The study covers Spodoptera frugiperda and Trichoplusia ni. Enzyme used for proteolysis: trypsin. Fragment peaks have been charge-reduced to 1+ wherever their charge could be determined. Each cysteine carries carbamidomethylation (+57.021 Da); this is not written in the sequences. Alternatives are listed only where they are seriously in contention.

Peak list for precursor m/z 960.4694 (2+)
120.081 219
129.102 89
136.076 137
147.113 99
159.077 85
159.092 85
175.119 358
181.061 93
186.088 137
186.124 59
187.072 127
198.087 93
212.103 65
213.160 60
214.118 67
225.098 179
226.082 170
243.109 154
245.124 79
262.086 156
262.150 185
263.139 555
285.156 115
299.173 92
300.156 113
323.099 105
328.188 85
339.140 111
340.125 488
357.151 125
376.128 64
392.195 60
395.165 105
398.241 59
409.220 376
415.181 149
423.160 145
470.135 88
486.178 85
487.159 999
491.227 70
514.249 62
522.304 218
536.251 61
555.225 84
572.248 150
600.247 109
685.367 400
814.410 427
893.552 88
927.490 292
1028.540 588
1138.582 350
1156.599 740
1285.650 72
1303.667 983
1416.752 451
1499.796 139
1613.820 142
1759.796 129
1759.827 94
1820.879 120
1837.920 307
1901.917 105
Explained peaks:
175.119 → y1
262.150 → y2
409.220 → y3
522.304 → y4
685.367 → y5
814.410 → y6
927.490 → y7
1028.540 → y8
1156.599 → y9
1303.667 → y10
1416.752 → y11
243.109 → b2
357.151 → b3
245.124 → y2-17
392.195 → y3-17
1138.582 → y9-18
1285.650 → y10-18
1499.796 → y12-64
225.098 → b2-18
226.082 → b2-17
339.140 → b3-18
340.125 → b3-17
486.178 → b4-18
487.159 → b4-17
600.247 → b5-17
262.086 → int(NM[Oxidation])
376.128 → int(NNM[Oxidation])
536.251 → int(M[Oxidation]LFQ)
120.081 → imm F
136.076 → imm Y
Match: QNNM[Oxidation]LFQTIEYIFSR (99%)
Chemical formula: C86H130N22O26S | Error: -0.3 ppm | Intensity explained: 69% | Cleavages seen: 13 of 14 | Measured neutral mass: 1918.924 Da | Order not fixed by the main ion series: Q1-N2